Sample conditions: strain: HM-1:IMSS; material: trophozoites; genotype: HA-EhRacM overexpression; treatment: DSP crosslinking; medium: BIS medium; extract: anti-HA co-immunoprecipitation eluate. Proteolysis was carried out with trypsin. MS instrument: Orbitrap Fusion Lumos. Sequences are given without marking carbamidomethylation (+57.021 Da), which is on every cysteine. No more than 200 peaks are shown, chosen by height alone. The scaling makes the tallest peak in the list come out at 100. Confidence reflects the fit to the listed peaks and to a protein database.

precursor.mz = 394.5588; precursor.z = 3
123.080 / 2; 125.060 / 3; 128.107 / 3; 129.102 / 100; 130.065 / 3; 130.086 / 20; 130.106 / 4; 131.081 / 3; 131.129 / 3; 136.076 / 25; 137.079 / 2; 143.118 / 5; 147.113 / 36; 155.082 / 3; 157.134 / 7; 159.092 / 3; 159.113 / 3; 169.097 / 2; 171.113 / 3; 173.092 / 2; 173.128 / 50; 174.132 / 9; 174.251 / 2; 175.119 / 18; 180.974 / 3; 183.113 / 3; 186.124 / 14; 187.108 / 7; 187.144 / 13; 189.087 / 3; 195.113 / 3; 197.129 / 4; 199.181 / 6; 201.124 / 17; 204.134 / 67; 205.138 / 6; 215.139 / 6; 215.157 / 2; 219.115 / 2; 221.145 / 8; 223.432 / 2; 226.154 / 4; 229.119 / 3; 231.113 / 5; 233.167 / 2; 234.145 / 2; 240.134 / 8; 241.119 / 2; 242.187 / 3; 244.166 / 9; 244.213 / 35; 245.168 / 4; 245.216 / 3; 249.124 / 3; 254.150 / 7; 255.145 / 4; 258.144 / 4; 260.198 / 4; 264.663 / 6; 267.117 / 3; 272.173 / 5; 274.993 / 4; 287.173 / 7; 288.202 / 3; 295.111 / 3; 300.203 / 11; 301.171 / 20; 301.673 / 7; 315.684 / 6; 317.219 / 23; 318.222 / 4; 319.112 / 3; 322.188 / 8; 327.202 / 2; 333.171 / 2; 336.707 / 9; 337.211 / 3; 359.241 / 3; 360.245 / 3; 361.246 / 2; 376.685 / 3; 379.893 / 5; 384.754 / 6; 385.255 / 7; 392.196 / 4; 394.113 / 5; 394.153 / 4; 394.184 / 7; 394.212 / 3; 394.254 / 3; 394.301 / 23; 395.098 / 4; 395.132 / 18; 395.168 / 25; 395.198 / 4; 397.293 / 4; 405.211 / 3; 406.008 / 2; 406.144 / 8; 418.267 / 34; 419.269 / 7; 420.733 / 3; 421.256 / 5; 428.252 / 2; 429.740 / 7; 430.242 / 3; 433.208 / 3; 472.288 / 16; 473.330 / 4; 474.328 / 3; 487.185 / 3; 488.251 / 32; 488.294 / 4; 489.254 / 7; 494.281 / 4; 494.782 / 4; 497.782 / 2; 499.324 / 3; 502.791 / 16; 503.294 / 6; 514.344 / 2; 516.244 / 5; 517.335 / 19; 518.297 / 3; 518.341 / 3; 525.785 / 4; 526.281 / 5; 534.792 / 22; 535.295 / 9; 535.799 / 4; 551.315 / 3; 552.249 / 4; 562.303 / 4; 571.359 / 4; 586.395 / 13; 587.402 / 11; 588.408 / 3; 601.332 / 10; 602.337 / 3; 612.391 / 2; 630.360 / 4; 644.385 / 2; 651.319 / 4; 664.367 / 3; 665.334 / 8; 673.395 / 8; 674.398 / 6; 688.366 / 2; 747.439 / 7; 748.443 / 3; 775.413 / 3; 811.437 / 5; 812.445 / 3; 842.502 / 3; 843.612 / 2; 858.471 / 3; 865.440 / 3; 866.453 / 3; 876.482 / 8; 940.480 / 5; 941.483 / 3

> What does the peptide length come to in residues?
It has 10 residues.

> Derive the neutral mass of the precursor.
From (m/z − 1.00728) × 3 we get 1180.655 Da.

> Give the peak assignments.
ion	m/z
y1	147.113
y2	204.134
y3	317.219
y3(2+)	159.113
y4	418.267
y5	517.335
y6	664.367
y7	811.437
y8	940.480
y9(2+)	534.792
b2	242.187
b4	518.297
b5	665.334
b5(2+)	333.171
y1-18	129.102
y1-17	130.086
y2-18	186.124
y2-17	187.108
y4-17(2+)	201.124
y5-18	499.324
y7-64	747.439
y8-64	876.482
y9-64(2+)	502.791
y9-18(2+)	525.785
y9-17(2+)	526.281
b5-64	601.332
int(KEF)	405.211
int(KEFM[+15.9949])	552.249
y1-18+i	130.106
y2+i	205.138
y3+i	318.222
y4+i	419.269
y9-64(2+)+i	503.294
y5+i	518.341
y9(2+)+i	535.295
y9(2+)+2i	535.799
b5-64+i	602.337
y7-64+i	748.443
y7+i	812.445
y8+i	941.483

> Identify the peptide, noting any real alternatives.
IKEFM[+15.9949]VTLGK
How sure: 99%
Next best: none in contention

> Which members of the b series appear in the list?
b2, b4 and b5.

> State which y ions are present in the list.
y1, y2, y3, y4, y5, y6, y7, y8 and y9.

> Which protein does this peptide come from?
Pleckstrin homology (PH) domain containing protein (EHI_117920, C4LYX6), residues 203 to 212.

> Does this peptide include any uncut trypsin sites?
1, C-terminal to K2.